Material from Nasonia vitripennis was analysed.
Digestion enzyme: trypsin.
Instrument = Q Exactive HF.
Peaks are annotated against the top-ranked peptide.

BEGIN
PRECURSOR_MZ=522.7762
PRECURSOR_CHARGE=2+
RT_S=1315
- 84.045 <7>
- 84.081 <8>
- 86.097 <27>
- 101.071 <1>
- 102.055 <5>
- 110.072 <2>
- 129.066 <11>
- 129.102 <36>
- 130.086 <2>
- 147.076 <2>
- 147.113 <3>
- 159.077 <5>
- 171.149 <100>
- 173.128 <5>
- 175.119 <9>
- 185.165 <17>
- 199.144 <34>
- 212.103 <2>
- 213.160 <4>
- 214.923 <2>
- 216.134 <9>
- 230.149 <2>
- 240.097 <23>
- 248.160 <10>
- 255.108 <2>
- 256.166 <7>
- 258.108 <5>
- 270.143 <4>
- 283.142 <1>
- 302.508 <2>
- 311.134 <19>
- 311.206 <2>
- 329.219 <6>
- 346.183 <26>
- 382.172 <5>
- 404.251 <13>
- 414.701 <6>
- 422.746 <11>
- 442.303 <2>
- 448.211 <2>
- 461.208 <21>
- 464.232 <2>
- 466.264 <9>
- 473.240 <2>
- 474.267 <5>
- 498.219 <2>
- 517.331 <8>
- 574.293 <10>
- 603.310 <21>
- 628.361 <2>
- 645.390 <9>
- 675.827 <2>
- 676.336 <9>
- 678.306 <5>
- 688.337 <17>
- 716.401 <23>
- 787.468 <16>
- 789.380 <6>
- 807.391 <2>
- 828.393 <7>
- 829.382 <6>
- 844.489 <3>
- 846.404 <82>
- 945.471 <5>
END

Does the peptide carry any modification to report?
Negative.

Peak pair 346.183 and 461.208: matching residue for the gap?
Peak-to-peak difference 115.025; matches aspartate (D), residue mass 115.027.

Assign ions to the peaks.
y1 (175.119) | y3 (346.183) | y4 (461.208) | y5 (574.293) | y6 (688.337) | y7 (789.380) | y8 (846.404) | y9 (945.471) | y9^2 (473.240) | b2 (199.144) | b3 (256.166) | y8-H2O (828.393) | y8-NH3 (829.382) | y8-H2O^2 (414.701) | y9-H2O^2 (464.232) | a2 (171.149) | internal-GT (159.077) | imm L/I (86.097)

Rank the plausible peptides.
  VVGTNIDGNR	0.99

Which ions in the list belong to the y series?
y1, y3, y4, y5, y6, y7, y8 and y9.

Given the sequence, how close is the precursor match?
Theory gives m/z 522.7753; the error is then +1.8 ppm.

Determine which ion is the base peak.
Peak m/z 171.149 -> a2: the first 2 residues (VV), charge 1+, minus CO.

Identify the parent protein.
Small ribosomal subunit protein uS13 (A0A7M7QJM0), residues 15 to 24.